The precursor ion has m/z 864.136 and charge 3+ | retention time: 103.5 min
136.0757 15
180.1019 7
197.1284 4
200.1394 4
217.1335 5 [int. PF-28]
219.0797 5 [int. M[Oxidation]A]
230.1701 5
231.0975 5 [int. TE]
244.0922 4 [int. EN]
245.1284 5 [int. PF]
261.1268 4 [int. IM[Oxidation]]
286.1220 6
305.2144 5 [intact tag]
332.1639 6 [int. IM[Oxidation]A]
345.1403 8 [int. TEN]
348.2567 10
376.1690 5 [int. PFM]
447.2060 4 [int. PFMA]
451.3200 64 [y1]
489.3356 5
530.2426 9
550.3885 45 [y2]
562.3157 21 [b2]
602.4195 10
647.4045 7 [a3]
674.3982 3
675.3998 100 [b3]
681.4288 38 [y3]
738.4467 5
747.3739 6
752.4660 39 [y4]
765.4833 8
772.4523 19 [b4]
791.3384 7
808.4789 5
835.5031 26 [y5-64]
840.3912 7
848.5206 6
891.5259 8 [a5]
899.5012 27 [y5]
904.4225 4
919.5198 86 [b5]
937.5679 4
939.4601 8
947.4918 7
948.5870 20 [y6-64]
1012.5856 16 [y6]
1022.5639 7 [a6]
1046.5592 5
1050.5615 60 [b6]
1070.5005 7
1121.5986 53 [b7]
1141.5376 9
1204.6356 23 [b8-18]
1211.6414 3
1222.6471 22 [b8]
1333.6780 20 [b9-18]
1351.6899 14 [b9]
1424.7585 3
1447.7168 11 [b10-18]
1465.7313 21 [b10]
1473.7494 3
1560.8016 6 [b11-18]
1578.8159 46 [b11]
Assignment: [TMTpro]-QELPFMATENIIM[Oxidation]AMVK[TMTpro] (very strong)
Intensity explained: 83%
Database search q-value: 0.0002
Species: Rattus norvegicus
Residues the ladder does not order: Q1-E2
Further peaks fit a co-eluting peptide: [TMTpro]-M[Oxidation]GMEAVMALLEATPDTPAC[Carbamidomethyl]VVSLSGNQSVR/4 at m/z 864.43, with y7 747.3739, b5 840.3912, b6 939.4601, y9 947.4918, y10 1046.5592, b7 1070.5005, b8 1141.5376, y14 1473.7494

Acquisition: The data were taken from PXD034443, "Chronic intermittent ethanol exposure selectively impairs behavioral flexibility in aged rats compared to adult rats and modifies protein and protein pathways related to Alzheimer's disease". Sample: Rattus norvegicus. The sample: material: hippocampus; time: aged (70 weeks old at start); tmt mix: ethanol gavage and water gavage rats; fraction: 12. The protease used was trypsin. Spectra were acquired on Q Exactive HF.